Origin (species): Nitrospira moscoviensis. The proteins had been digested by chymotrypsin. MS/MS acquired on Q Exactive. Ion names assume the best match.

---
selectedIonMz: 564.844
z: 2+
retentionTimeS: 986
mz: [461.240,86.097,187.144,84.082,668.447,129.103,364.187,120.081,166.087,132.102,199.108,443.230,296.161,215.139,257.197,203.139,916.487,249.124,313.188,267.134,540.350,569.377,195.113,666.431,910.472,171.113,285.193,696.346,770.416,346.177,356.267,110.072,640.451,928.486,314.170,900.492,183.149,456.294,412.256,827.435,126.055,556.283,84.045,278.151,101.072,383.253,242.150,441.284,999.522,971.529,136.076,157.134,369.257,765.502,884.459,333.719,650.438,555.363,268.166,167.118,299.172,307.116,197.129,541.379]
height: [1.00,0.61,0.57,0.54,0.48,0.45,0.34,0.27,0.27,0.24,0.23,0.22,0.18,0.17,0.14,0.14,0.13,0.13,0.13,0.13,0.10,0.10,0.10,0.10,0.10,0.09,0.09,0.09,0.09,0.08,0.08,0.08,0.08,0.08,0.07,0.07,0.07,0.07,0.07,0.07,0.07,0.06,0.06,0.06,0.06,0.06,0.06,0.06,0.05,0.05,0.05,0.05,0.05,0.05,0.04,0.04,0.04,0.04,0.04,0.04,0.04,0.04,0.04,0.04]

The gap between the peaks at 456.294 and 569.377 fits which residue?
A gap of 113.083 fits leucine or isoleucine (L/I), residue mass 113.084.

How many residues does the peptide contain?
Peptide length = 11 residues.

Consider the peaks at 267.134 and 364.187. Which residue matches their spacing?
The residue matching the gap of 97.053 is proline (P), residue mass 97.053.

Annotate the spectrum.
84.082 = immonium K-NH3 | 86.097 = immonium L/I | 120.081 = immonium F | 166.087 = y1 | 167.118 = internal-PP-CO | 171.113 = internal-PT-CO | 195.113 = internal-PP | 197.129 = internal-VP | 199.108 = internal-PT | 242.150 = internal-GAI | 249.124 = y2-H2O | 257.197 = b2 | 267.134 = y2 | 278.151 = internal-PPT-H2O | 285.193 = b6^2 | 296.161 = internal-PPT | 313.188 = internal-AGAI | 346.177 = y3-H2O | 364.187 = y3 | 383.253 = b8^2 | 443.230 = y4-H2O | 456.294 = b5 | 461.240 = y4 | 541.379 = a6 | 569.377 = b6 | 640.451 = a7 | 650.438 = b7-H2O | 668.447 = b7 | 765.502 = b8

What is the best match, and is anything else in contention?
KKAGAIVPPTF
Conf.: very high, 99%
Alternative assignments: none

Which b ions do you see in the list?
b2, b5, b6, b7 and b8.

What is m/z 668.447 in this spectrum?
m/z 668.447 is assigned as b7, that is, the first 7 residues (KKAGAIV), charge 1+.

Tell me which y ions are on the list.
y1, y2, y3 and y4.

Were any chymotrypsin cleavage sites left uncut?
Zero.